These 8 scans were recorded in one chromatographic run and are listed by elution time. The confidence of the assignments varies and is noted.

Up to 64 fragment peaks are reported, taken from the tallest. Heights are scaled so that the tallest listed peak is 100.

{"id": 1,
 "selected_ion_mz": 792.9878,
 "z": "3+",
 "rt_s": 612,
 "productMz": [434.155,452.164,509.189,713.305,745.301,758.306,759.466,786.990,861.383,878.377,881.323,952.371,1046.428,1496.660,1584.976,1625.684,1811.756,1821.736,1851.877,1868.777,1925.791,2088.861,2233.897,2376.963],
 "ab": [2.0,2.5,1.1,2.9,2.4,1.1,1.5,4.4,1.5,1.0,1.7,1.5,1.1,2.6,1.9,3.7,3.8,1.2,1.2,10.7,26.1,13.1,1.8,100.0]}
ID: SGGSYGGGEEASGSGGGYGGGSGKSSHS [very likely, 90%]
Monoisotopic mass: 2375.9487 Da; Bonds covered: 7 of 27
Fragment matches: 713.305 is y17++; 786.990 is precursor-H2O+++; 881.323 is b10+; 952.371 is b11+; 1496.660 is y18+; 1625.684 is y19+; 1811.756 is y21+; 1868.777 is y22+; 1925.791 is y23+; 2088.861 is y24+; 2376.963 is precursor+

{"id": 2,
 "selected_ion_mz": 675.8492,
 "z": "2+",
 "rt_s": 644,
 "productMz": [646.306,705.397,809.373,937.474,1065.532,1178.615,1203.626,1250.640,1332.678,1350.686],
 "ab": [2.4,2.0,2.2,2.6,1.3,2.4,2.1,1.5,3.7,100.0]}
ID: TALQKYPKGTDE [very likely, 90%]
Monoisotopic mass: 1349.6827 Da; Bonds covered: 6 of 11
Fragment matches: 646.306 is y6+; 705.397 is b6+; 809.373 is y7+; 937.474 is y8+; 1065.532 is y9+; 1178.615 is y10+; 1203.626 is b11+

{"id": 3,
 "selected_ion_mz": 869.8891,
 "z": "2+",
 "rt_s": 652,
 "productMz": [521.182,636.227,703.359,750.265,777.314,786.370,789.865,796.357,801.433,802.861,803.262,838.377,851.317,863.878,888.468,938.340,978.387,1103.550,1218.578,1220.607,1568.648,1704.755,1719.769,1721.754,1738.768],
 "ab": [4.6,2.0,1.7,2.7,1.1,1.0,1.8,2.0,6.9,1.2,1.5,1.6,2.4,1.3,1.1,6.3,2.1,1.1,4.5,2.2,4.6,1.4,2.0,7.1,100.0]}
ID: VAQGM[Oxidation]KAVSTNDPEM[Oxidation]E [very likely, 90%]
Monoisotopic mass: 1737.7550 Da; Bonds covered: 7 of 15
Fragment matches: 521.182 is y4+; 636.227 is y5+; 750.265 is y6+; 796.357 is b15++; 801.433 is b8+; 851.317 is y7+; 888.468 is b9+; 938.340 is y8+; 1103.550 is b11+; 1218.578 is b12+; 1568.648 is y14+; 1738.768 is precursor+

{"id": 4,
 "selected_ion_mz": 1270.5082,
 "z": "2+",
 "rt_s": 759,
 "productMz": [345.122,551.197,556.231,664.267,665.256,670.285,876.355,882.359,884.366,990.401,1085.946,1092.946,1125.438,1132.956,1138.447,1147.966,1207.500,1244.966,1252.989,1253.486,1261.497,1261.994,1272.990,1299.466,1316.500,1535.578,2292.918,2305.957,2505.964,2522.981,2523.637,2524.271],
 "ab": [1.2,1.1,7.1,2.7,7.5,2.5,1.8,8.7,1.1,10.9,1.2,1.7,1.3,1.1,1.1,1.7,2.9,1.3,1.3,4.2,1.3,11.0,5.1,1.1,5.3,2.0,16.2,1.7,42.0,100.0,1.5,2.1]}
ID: unknown

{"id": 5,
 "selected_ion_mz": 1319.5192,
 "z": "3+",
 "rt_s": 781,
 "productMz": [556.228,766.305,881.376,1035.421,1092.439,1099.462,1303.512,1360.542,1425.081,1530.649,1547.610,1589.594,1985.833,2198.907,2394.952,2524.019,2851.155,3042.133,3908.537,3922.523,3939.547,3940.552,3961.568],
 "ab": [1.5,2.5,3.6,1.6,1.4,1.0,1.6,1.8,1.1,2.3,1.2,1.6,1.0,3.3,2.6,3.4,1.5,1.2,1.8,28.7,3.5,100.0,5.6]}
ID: no peptide assigned

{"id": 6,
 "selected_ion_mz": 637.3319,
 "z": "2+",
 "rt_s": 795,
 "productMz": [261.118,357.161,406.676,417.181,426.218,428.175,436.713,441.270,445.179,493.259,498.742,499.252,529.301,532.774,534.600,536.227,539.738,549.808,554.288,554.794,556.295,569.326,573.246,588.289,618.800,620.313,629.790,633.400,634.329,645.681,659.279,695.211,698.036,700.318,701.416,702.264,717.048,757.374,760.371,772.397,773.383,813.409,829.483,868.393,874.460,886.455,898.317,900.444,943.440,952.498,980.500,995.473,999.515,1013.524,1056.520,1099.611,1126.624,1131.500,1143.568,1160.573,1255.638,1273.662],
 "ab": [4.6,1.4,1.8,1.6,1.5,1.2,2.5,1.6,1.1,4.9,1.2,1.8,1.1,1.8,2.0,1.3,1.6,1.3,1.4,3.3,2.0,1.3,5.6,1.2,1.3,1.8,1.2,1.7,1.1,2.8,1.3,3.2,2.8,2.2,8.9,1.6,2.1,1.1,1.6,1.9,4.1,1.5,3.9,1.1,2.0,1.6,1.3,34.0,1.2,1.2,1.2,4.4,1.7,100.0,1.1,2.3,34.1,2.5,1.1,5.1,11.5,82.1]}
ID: LSDEQKAQIIE [near certain, 99%]
Monoisotopic mass: 1272.6561 Da; Bonds covered: 7 of 10
Fragment matches: 554.794 is b10-H2O++; 556.295 is y5-NH3+; 573.246 is b5+; 701.416 is y6+; 772.397 is b7+; 829.483 is y7+; 900.444 is b8+; 1013.524 is b9+; 1056.520 is y9-NH3+; 1126.624 is b10+; 1143.568 is y10-NH3+; 1160.573 is y10+; 1273.662 is precursor+

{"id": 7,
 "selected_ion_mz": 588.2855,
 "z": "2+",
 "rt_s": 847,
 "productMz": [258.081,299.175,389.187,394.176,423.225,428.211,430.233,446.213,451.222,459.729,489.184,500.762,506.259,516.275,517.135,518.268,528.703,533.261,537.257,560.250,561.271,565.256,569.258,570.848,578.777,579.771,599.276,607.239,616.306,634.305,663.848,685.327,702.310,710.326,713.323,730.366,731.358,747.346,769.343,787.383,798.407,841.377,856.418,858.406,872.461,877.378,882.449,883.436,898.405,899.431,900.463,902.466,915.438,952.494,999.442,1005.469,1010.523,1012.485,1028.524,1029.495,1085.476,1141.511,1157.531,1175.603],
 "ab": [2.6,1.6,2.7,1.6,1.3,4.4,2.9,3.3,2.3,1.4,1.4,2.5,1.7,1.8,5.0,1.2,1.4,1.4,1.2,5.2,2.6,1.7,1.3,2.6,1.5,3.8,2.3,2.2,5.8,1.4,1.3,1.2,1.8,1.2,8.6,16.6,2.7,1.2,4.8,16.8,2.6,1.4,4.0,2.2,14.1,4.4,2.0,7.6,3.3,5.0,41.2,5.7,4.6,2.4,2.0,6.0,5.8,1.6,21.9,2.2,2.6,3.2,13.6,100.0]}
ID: GLKMDANGLQE [near certain, 99%]
Monoisotopic mass: 1174.5652 Da; Bonds covered: 7 of 10
Fragment matches: 299.175 is int. GLQ; 428.211 is y4-H2O+; 506.259 is b10-NH3++; 579.771 is precursor-NH3++; 616.306 is b6+; 713.323 is b7-NH3+; 730.366 is b7+; 787.383 is b8+; 877.378 is y8+; 882.449 is b9-H2O+; 883.436 is b9-NH3+; 900.463 is b9+; 1005.469 is y9+; 1010.523 is b10-H2O+; 1028.524 is b10+

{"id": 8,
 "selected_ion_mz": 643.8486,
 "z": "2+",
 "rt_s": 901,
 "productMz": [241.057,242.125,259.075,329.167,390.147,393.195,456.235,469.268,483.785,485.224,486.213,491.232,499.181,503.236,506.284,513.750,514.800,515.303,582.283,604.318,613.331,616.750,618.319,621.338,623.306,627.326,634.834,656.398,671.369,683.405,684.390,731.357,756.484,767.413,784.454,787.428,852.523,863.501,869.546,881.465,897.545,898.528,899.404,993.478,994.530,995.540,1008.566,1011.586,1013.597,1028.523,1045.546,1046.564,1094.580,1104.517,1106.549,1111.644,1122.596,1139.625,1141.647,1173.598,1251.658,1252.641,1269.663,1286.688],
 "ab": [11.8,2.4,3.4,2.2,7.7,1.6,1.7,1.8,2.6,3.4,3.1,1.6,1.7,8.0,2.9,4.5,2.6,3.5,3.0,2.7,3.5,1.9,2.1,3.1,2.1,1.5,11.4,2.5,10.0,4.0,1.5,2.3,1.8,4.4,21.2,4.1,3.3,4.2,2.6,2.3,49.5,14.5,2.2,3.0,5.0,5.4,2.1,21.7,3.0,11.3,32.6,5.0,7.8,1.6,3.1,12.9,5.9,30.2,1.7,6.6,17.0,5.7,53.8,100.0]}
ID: LQSKVDLLNQE [near certain, 99%]
Monoisotopic mass: 1285.6878 Da; Bonds covered: 8 of 10
Fragment matches: 486.213 is y4-NH3+; 503.236 is y4+; 634.834 is precursor-H2O++; 671.369 is b6+; 731.357 is y6+; 784.454 is b7+; 869.546 is a8+; 897.545 is b8+; 1011.586 is b9+; 1028.523 is y9-NH3+; 1045.546 is y9+; 1111.644 is a10+; 1122.596 is b10-NH3+; 1139.625 is b10+; 1173.598 is y10+; 1286.688 is precursor+

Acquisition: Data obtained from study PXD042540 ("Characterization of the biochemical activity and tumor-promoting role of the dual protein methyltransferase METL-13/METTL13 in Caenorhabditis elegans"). Species of origin: Caenorhabditis elegans. The study tests whether the C. elegans METTL13 ortholog METL-13 methylates elongation factor EEF-1A at the N-terminal G2 and at K55, as the human enzyme does. EEF-1A was enriched from wild-type and metl-13(tm6870) mutant worm extracts, and its methylation was measured by LC-MS/MS. Proteolytic enzyme: Glu-C.